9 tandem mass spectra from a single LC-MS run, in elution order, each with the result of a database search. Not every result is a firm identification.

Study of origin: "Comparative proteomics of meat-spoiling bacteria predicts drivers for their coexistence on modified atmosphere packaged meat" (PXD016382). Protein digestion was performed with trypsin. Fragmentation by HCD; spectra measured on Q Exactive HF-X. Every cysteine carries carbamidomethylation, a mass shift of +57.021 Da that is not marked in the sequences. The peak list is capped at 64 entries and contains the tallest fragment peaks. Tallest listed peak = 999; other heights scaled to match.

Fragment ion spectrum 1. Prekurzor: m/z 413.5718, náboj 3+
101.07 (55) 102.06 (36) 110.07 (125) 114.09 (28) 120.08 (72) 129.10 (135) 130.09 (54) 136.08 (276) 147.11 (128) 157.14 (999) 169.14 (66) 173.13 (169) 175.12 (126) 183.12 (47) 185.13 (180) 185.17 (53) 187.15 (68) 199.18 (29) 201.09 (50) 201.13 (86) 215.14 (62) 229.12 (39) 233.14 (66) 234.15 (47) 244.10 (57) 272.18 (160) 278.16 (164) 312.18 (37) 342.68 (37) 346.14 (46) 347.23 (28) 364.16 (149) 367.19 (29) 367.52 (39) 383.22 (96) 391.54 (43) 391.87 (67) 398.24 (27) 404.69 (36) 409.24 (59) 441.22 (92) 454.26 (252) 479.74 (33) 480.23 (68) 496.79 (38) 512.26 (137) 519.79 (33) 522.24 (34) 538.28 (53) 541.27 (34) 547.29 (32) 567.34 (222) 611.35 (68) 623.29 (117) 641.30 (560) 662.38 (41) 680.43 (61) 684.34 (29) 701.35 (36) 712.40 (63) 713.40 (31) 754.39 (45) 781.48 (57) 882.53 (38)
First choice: TVLVAAHGN(+0.98)SLR (very low, 30%)
Peak identities: 110.07 is immonium H; 173.13 is a2; 175.12 is y1; 183.12 is b2-H2O; 201.13 is b2; 342.68 is y6²⁺; 519.79 is y10²⁺; 547.29 is y5; 684.34 is y6

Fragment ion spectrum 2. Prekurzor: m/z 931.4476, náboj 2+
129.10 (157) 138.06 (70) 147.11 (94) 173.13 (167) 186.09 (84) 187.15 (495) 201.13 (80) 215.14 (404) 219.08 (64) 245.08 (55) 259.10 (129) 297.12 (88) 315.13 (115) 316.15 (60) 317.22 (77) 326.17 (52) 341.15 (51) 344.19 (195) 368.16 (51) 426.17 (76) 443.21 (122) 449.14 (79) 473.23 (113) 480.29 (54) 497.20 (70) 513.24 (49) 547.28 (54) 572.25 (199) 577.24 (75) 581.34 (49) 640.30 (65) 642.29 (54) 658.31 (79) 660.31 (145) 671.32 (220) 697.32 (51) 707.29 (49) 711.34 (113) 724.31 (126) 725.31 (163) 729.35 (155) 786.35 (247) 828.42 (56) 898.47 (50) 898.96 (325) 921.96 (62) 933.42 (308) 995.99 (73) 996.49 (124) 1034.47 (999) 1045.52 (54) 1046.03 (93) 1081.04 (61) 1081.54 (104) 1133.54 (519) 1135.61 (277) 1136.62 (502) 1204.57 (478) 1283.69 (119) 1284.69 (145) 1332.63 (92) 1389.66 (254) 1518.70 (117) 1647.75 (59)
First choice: TLEEGQAVTFDVED(-18.01)GNR (moderate, 80%)
Peak identities: 173.13 is internal VT-CO; 186.09 is internal GQ; 187.15 is a2; 201.13 is internal VT; 215.14 is b2; 259.10 is internal EE; 297.12 is internal EGQ-H2O; 315.13 is internal EGQ; 326.17 is b3-H2O; 344.19 is b3; 443.21 is y4; 473.23 is b4; 572.25 is y5; 640.30 is b6-H2O; 658.31 is b6; 671.32 is y6; 711.34 is b7-H2O; 729.35 is b7; 786.35 is y7; 828.42 is b8; 933.42 is y8; 1034.47 is y9; 1133.54 is y10; 1204.57 is y11; 1332.63 is y12; 1389.66 is y13; 1518.70 is y14; 1647.75 is y15

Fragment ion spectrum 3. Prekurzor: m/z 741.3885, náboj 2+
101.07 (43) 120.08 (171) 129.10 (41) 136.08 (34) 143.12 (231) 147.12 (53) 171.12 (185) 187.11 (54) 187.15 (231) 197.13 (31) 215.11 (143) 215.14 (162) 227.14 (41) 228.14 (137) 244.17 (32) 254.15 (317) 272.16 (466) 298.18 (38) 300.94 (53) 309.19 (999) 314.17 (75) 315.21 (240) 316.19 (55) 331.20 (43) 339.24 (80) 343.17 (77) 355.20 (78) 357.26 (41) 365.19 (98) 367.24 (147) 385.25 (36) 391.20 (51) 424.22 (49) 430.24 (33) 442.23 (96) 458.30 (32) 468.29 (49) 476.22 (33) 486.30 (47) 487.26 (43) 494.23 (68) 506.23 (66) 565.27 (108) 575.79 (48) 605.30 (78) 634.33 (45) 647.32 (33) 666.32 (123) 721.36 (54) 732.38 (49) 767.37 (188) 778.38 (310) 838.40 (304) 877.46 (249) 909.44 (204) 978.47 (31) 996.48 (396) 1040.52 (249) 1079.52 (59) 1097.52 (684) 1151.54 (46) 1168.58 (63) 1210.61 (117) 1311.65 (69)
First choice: GITITSAATTAEW(+31.99)K (high, 90%)
Chemical formula: C64H104N16O24; Bonds covered: 12 of 13
Peak identities: 129.10 is y1-H2O; 143.12 is a2; 147.12 is y1; 171.12 is b2; 187.15 is internal IT-CO; 197.13 is internal IT-H2O; 215.14 is internal IT; 244.17 is a3; 254.15 is b3-H2O; 272.16 is b3; 357.26 is a4; 365.19 is y2; 367.24 is b4-H2O; 385.25 is b4; 458.30 is a5; 468.29 is b5-H2O; 476.22 is y3-H2O; 486.30 is b5; 494.23 is y3; 565.27 is y4; 666.32 is y5; 732.38 is precursor-H2O²⁺; 767.37 is y6; 838.40 is y7; 909.44 is y8; 978.47 is y9-H2O; 996.48 is y9; 1079.52 is y10-H2O; 1097.52 is y10; 1210.61 is y11; 1311.65 is y12

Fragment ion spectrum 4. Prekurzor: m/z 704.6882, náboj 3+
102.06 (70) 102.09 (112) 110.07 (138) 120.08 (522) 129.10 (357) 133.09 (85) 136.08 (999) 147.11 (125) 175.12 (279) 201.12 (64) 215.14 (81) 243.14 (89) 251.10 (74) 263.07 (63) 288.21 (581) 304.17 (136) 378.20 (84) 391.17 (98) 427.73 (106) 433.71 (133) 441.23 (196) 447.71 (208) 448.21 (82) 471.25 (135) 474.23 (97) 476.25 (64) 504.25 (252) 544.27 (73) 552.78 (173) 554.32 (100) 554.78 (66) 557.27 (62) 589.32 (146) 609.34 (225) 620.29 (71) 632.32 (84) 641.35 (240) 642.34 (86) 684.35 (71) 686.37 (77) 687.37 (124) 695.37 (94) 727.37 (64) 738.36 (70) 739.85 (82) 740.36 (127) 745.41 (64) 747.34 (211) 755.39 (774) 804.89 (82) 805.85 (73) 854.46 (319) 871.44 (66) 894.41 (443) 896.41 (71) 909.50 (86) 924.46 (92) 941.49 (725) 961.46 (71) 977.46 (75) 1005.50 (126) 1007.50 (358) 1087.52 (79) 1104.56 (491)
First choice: M(+15.99)DKIGADFLYSVNSLHER at M+1 (very high, 99%)
Chemical formula: C92H143N25O30S; Bonds covered: 13 of 17
Peak identities: 102.06 is immonium E; 110.07 is immonium H; 120.08 is immonium F; 136.08 is immonium Y; 175.12 is y1; 201.12 is internal SL; 251.10 is internal YS; 263.07 is b2; 304.17 is y2; 378.20 is y6²⁺; 391.17 is b3; 427.73 is y7²⁺; 441.23 is y3; 447.71 is b8²⁺; 471.25 is y8²⁺; 504.25 is b4; 544.27 is y9-NH3²⁺; 552.78 is y9²⁺; 641.35 is y5; 738.36 is y6-NH3; 747.34 is b7; 755.39 is y6; 854.46 is y7; 894.41 is b8; 924.46 is y8-NH3; 941.49 is y8; 1007.50 is b9; 1087.52 is y9-NH3; 1104.56 is y9

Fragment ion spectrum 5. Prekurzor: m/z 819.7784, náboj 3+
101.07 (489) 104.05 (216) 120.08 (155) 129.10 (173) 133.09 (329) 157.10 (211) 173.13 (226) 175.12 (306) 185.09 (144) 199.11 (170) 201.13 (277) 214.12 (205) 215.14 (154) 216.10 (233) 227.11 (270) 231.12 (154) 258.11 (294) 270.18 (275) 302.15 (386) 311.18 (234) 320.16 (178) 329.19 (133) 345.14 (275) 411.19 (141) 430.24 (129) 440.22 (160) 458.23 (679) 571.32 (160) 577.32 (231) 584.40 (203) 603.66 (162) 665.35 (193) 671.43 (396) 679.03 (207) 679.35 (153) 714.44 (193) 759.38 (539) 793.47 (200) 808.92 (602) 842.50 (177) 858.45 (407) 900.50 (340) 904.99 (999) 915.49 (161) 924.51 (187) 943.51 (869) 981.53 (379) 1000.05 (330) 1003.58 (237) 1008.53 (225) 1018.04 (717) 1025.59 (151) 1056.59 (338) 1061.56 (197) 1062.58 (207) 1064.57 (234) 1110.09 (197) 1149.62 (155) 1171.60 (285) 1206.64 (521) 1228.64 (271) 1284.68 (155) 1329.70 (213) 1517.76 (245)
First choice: LSQEIGLVVGMTGDGVNDSPALKR at M+1 (very high, 99%)
Chemical formula: C104H178N30O36S; Bonds covered: 14 of 23
Peak identities: 101.07 is immonium Q; 104.05 is immonium M; 129.10 is internal VG-CO; 157.10 is internal VG; 173.13 is a2; 175.12 is y1; 185.09 is internal SP; 201.13 is b2; 214.12 is internal VN; 216.10 is internal SQ; 258.11 is internal QE; 270.18 is internal GLV; 311.18 is b3-H2O; 329.19 is b3; 345.14 is internal SQE; 440.22 is b4-H2O; 458.23 is b4; 571.32 is b5; 577.32 is y11-H2O²⁺; 584.40 is y5; 665.35 is y13²⁺; 671.43 is y6; 759.38 is y15²⁺; 808.92 is y16²⁺; 858.45 is y17²⁺; 900.50 is y8; 943.51 is y19²⁺; 1000.05 is y20²⁺; 1056.59 is y10; 1064.57 is y21²⁺; 1228.64 is y12; 1329.70 is y13; 1517.76 is y15

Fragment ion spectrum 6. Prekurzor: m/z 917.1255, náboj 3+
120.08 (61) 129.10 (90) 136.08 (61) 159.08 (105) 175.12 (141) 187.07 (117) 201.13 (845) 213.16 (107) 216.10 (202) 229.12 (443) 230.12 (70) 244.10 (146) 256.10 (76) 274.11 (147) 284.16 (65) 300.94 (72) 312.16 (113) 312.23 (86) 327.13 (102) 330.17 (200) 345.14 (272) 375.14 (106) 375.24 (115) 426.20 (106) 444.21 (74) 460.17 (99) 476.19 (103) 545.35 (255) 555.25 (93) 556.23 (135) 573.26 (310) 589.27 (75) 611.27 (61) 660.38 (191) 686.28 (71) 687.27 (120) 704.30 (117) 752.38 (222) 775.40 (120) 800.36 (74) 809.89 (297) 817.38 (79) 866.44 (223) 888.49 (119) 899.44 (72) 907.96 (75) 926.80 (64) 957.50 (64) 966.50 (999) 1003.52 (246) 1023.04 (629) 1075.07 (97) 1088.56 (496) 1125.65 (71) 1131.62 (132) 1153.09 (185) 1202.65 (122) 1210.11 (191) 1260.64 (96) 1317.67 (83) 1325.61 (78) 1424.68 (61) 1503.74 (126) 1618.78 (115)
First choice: DLTNEMIVTIDGEDAKDLDDAVTVR at M+1 (very high, 99%)
Chemical formula: C114H190N30O46S; Bonds covered: 19 of 24
Peak identities: 159.08 is internal GE-CO; 175.12 is y1; 187.07 is internal GE; 201.13 is a2; 213.16 is internal IV; 216.10 is internal TN; 229.12 is b2; 244.10 is internal NE; 312.16 is b3-H2O; 327.13 is internal TNE-H2O; 330.17 is b3; 345.14 is internal TNE; 375.14 is internal NEM; 375.24 is y3; 426.20 is b4-H2O; 444.21 is b4; 476.19 is internal TNEM; 545.35 is y5; 555.25 is b5-H2O; 556.23 is b5-NH3; 573.26 is b5; 660.38 is y6; 686.28 is b6-H2O; 687.27 is b6-NH3; 704.30 is b6; 752.38 is y14²⁺; 775.40 is y7; 800.36 is b7-NH3; 809.89 is y15²⁺; 817.38 is b7; 866.44 is y16²⁺; 888.49 is y8; 899.44 is b8-NH3; 907.96 is y17-H2O²⁺; 966.50 is y18²⁺; 1003.52 is y9; 1023.04 is y19²⁺; 1088.56 is y20²⁺; 1131.62 is y10; 1153.09 is y21²⁺; 1202.65 is y11; 1210.11 is y22²⁺; 1317.67 is y12; 1503.74 is y14; 1618.78 is y15

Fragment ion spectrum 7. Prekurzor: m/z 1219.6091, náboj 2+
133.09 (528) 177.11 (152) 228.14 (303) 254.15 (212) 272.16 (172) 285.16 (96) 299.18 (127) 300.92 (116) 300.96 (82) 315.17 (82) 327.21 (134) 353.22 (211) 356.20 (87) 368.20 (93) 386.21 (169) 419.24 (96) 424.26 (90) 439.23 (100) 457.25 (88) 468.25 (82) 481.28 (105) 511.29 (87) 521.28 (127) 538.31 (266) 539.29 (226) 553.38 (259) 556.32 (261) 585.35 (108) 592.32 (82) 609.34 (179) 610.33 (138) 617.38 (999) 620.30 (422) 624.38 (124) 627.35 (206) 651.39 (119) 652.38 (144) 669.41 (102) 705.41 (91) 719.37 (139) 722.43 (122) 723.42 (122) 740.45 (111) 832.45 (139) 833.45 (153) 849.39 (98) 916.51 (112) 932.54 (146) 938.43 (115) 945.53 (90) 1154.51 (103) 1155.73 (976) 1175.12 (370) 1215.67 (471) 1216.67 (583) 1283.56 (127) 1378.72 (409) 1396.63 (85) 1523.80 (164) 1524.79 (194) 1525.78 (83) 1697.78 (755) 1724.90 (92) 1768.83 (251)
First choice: GITVNAIAPGFIETDMTDELSDK at M+1 (high, 90%)
Chemical formula: C105H169N25O39S; Bonds covered: 8 of 22
Peak identities: 254.15 is b3-H2O; 272.16 is b3; 285.16 is internal VNA; 299.18 is internal NAI; 315.17 is internal TVN; 353.22 is b4-H2O; 386.21 is internal TVNA; 468.25 is b5-NH3; 538.31 is b6-H2O; 539.29 is b6-NH3; 556.32 is b6; 651.39 is b7-H2O; 652.38 is b7-NH3; 669.41 is b7; 722.43 is b8-H2O; 723.42 is b8-NH3; 849.39 is y15²⁺; 938.43 is y8; 1154.51 is y10; 1283.56 is y11; 1396.63 is y12; 1697.78 is y15; 1768.83 is y16

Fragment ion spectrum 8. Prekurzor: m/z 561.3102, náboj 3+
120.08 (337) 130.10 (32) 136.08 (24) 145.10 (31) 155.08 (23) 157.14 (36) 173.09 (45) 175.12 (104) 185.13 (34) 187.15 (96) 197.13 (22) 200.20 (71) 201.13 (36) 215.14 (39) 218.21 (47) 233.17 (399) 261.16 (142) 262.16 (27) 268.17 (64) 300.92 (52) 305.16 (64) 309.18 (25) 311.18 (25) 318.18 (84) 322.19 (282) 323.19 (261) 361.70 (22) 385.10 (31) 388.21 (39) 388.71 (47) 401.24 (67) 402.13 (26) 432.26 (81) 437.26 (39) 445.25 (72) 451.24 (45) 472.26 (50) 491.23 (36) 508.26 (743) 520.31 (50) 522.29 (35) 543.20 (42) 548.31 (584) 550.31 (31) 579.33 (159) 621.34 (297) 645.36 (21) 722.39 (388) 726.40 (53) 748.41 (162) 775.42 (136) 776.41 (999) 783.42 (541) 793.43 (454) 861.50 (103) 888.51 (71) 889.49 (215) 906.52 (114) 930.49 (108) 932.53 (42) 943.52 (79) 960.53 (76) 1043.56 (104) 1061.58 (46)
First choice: RIMFPMIATLGEFR (very high, 99%)
Chemical formula: C77H124N20O18S2; Bonds covered: 11 of 13
Peak identities: 120.08 is immonium F; 145.10 is internal AT-CO; 155.08 is internal AT-H2O; 157.14 is internal IA-CO; 173.09 is internal AT; 175.12 is y1; 185.13 is internal IA; 187.15 is internal TL-CO; 197.13 is internal TL-H2O; 201.13 is b3²⁺; 215.14 is internal TL; 305.16 is y2-NH3; 311.18 is y5²⁺; 322.19 is y2; 323.19 is b5²⁺; 361.70 is y6²⁺; 388.21 is y7-H2O²⁺; 388.71 is b6²⁺; 401.24 is b3; 445.25 is b7²⁺; 451.24 is y3; 491.23 is y4-NH3; 508.26 is y4; 520.31 is a4; 522.29 is b9-H2O²⁺; 548.31 is b4; 621.34 is y5; 645.36 is b5; 722.39 is y6; 748.41 is a6; 775.42 is y7-H2O; 776.41 is b6; 793.43 is y7; 861.50 is a7; 888.51 is y8-H2O; 889.49 is b7; 906.52 is y8; 932.53 is a8; 960.53 is b8; 1043.56 is b9-H2O; 1061.58 is b9

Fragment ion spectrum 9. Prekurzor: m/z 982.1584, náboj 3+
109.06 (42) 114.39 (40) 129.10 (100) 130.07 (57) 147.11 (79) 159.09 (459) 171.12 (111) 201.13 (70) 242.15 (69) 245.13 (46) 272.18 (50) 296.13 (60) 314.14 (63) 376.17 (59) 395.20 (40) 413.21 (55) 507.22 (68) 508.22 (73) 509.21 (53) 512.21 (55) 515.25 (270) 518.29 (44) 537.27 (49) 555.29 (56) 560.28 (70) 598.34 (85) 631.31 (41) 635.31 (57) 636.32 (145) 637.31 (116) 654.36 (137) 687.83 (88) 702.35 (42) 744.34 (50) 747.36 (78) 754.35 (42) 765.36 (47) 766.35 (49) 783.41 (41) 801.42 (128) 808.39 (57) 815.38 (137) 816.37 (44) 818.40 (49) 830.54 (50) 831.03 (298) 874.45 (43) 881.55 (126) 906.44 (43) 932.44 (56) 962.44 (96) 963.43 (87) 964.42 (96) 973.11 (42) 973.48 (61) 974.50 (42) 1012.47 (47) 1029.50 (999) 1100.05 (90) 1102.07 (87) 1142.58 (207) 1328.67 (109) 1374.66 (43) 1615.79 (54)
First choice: VAAPDTVFPFGQAENAWLPNANDIEEK at M+1 (high, 90%)
Chemical formula: C133H195N33O43; Bonds covered: 13 of 26
Peak identities: 129.10 is y1-H2O; 147.11 is y1; 159.09 is immonium W; 171.12 is b2; 201.13 is internal TV; 242.15 is b3; 245.13 is internal FP; 296.13 is internal PDT-H2O; 314.14 is internal PDT; 413.21 is internal PDTV; 515.25 is y9²⁺; 518.29 is y4; 537.27 is b6-H2O; 555.29 is b6; 560.28 is internal PDTVF; 654.36 is b7; 747.36 is y6; 783.41 is b8-H2O; 801.42 is b8; 818.40 is y7; 932.44 is y8; 1012.47 is y9-NH3; 1029.50 is y9; 1142.58 is y10; 1328.67 is y11; 1615.79 is b16